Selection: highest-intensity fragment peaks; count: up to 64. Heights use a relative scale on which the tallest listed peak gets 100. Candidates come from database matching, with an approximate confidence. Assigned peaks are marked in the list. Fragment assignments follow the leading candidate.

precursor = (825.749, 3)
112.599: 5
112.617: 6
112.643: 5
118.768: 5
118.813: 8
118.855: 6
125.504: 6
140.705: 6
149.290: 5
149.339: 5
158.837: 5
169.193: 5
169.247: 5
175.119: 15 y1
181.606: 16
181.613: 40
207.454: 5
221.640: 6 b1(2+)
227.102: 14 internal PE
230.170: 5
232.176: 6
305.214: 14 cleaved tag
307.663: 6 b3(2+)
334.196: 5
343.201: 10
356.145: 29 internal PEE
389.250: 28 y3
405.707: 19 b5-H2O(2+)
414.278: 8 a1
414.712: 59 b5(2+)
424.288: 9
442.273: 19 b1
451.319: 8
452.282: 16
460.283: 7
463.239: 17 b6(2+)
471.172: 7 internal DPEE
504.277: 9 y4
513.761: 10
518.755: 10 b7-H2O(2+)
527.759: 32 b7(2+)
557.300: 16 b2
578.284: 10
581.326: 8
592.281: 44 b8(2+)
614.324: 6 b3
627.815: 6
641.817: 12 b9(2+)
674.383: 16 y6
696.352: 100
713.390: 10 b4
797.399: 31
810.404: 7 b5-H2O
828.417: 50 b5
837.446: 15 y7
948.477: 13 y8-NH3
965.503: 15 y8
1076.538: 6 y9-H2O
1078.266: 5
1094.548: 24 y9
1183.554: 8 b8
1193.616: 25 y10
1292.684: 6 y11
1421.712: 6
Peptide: [TMTpro]-HN[Deamidated]GVDPEEVVEQYGIDTIR - 99%
Modifications: a TMTpro tag on the N-terminus and deamidation on N2
Matched intensity: 60%
Protein: Leucine--tRNA ligase, mitochondrial (LARS2, Q15031)
Residues: 645-663
Organism: Homo sapiens

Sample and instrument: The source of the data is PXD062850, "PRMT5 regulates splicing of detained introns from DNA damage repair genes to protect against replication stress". In terms of species, the sample is from Homo sapiens. Sample conditions: material: Merkel cell carcinoma cells. The proteins underwent trypsin digestion. Spectra were acquired by HCD fragmentation; the instrument was Orbitrap Eclipse.